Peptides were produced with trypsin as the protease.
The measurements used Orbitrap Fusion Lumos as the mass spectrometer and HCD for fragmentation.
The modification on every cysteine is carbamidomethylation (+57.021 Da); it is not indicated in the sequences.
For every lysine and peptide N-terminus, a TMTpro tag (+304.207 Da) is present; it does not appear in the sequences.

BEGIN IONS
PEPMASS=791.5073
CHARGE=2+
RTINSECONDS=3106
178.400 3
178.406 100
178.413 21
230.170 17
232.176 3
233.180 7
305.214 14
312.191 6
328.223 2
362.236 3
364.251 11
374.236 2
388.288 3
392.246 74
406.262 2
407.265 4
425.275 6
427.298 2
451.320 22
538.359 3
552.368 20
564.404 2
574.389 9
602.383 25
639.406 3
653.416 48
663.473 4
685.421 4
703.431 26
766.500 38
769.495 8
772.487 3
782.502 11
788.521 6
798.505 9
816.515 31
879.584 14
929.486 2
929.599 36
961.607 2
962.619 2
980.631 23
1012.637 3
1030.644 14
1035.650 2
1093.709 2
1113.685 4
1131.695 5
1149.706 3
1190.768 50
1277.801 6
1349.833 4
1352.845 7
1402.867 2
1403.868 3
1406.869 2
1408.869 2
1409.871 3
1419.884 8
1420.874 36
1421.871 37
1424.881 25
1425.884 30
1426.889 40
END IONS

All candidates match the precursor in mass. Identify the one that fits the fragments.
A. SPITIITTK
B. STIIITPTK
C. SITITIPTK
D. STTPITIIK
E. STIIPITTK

Answer: A
Counting the matched b and y ions gives 15 for A, 6 for B, 6 for C, 5 for D and 10 for E.

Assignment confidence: 99%
Fragment ions: 305.214: whole tag, 312.191: internal PIT, 328.223: internal ITI, 364.251: a1, 392.246: b1, 425.275: internal PITI, 451.320: y1, 538.359: y7-H2O^2, 552.368: y2, 574.389: a3, 602.383: b3, 639.406: internal PITIIT, 653.416: y3, 685.421: b4-H2O, 703.431: b4, 766.500: y4, 782.502: precursor-H2O^2, 788.521: a5, 798.505: b5-H2O, 816.515: b5, 879.584: y5, 929.599: b6, 962.619: y6-H2O, 980.631: y6, 1012.637: b7-H2O, 1030.644: b7, 1093.709: y7, 1113.685: b8-H2O, 1131.695: b8, 1190.768: y8